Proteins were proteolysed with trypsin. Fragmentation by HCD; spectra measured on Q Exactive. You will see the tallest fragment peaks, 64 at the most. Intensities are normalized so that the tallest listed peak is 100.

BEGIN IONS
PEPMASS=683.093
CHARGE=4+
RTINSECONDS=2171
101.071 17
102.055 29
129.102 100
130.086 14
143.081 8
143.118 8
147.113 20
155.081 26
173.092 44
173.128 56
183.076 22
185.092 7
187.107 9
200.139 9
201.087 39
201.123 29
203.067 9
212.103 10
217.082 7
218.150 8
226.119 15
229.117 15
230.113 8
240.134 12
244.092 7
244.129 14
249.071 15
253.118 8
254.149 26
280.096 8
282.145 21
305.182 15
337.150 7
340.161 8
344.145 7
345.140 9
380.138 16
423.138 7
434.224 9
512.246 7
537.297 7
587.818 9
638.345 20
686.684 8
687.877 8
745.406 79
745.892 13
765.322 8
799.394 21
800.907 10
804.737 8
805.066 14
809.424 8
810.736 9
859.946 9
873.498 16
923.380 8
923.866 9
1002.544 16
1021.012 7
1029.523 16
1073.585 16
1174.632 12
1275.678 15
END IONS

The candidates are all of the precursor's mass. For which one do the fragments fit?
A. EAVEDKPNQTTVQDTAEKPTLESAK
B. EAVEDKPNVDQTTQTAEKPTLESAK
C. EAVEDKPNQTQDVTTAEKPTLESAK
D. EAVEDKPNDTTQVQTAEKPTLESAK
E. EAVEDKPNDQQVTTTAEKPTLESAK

Which one? C, EAVEDKPNQTQDVTTAEKPTLESAK. b and y ions matched in the spectrum: 17 for A, 15 for B, 20 for C, 15 for D and 17 for E.

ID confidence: high
Explained peaks: 147.11 = y1, 218.15 = y2, 305.18 = y3, 434.22 = y4, 745.41 = y7, 873.50 = y8, 1002.54 = y9, 1073.59 = y10, 537.30 = y10^2+, 1174.63 = y11, 587.82 = y11^2+, 1275.68 = y12, 638.35 = y12^2+, 687.88 = y13^2+, 809.42 = y15^2+, 859.95 = y16^2+, 1029.52 = y19^2+, 686.68 = y19^3+, 810.74 = y22^3+, 201.09 = b2, 129.10 = y1-18, 130.09 = y1-17, 200.14 = y2-18, 201.12 = y2-17, 800.91 = y15-17^2+, 1021.01 = y19-17^2+, 183.08 = b2-18, 282.15 = b3-18, 102.06 = a1, 173.09 = a2, 212.10 = internal PN, 217.08 = internal ES, 229.12 = internal VE, 230.11 = internal QT, 244.09 = internal QD, 244.13 = internal DK, 340.16 = internal PNQ, 344.15 = internal VED, 345.14 = internal TQD, 101.07 = imm(Q)